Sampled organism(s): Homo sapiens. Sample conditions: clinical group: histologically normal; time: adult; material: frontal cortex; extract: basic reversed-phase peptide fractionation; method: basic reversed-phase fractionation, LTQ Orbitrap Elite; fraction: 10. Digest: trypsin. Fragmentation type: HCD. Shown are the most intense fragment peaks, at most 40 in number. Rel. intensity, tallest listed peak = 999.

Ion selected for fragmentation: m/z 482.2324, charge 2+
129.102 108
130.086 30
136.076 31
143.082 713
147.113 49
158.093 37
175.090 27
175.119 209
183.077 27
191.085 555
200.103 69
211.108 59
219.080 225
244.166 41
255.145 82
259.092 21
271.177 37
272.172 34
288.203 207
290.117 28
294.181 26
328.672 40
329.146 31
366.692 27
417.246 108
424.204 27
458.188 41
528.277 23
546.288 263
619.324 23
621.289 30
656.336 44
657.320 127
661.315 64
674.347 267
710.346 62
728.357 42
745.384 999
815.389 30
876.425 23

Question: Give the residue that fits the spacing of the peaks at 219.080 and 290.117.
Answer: The gap equals 71.037 and corresponds to alanine (A), which has a residue mass of 71.037.

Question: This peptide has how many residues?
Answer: It contains 8 residues.

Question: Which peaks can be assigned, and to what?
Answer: 158.093 -> y1-NH3, 175.119 -> y1, 191.085 -> a2, 200.103 -> internal-AQ, 219.080 -> b2, 259.092 -> internal-EE, 271.177 -> y2-NH3, 288.203 -> y2, 290.117 -> b3, 328.672 -> y5-H2O^2, 329.146 -> internal-AQE, 417.246 -> y3, 458.188 -> internal-AQEE, 528.277 -> y4-H2O, 546.288 -> y4, 656.336 -> y5-H2O, 657.320 -> y5-NH3, 674.347 -> y5, 728.357 -> y6-NH3, 745.384 -> y6, 876.425 -> y7

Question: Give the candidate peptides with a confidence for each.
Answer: {"SMAQEEIR": 0.99}

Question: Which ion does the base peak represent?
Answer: m/z 745.384 is due to y6, that is, the last 6 residues (AQEEIR), charge 1+.

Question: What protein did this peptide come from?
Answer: ATP-binding cassette sub-family A member 2 (ABCA2, Q9BZC7), residues 1093 to 1100.